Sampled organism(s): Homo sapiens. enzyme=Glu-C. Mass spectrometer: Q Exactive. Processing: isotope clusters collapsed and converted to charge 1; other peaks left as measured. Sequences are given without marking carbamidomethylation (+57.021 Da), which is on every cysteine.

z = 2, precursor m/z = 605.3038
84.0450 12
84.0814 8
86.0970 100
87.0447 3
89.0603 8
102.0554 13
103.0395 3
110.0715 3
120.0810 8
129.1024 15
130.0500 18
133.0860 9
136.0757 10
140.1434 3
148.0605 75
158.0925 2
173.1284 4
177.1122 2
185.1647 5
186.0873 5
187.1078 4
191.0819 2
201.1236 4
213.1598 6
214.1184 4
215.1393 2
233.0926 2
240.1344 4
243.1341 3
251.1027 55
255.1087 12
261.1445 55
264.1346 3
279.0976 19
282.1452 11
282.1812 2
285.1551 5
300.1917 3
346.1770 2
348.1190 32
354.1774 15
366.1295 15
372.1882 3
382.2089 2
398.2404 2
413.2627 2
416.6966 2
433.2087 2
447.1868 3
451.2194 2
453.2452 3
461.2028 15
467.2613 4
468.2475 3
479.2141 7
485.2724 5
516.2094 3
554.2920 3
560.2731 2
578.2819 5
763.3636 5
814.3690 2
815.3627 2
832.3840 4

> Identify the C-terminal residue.
The residue is glutamate (E).

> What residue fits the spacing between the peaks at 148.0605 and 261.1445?
A difference of 113.0840 is observed; it matches leucine or isoleucine (L/I), residue mass 113.0841.

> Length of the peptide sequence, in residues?
11 residues long.

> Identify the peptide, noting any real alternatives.
DYSIVNASVLE, probability 99%

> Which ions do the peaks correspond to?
{"148.0605": "y(1)", "261.1445": "y(2)", "279.0976": "b(2)", "366.1295": "b(3)", "479.2141": "b(4)", "578.2819": "b(5)", "763.3636": "b(7)", "130.0500": "y(1)-H2O", "243.1341": "y(2)-H2O", "348.1190": "b(3)-H2O", "461.2028": "b(4)-H2O", "560.2731": "b(5)-H2O", "832.3840": "b(8)-H2O", "251.1027": "a(2)", "451.2194": "a(4)", "158.0925": "NA-CO internal", "173.1284": "SI-CO internal", "185.1647": "IV-CO internal", "186.0873": "NA internal", "187.1078": "SV internal", "201.1236": "SI internal", "213.1598": "IV internal", "214.1184": "VN internal", "282.1812": "SIV-H2O internal", "285.1551": "VNA internal", "300.1917": "SIV internal", "372.1882": "VNAS internal", "398.2404": "IVNA internal", "84.0450": "imm E-H2O", "86.0970": "imm L/I", "102.0554": "imm E", "136.0757": "imm Y"}

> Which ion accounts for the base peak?
The peak at m/z 86.0970 is assigned to imm L/I, which represents the immonium ion of leucine or isoleucine.

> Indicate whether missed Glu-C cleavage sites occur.
None present.

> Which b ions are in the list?
b2, b3, b4, b5 and b7.

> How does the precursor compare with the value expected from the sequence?
The calculated value is m/z 605.3035, and the resulting error is +0.5 ppm.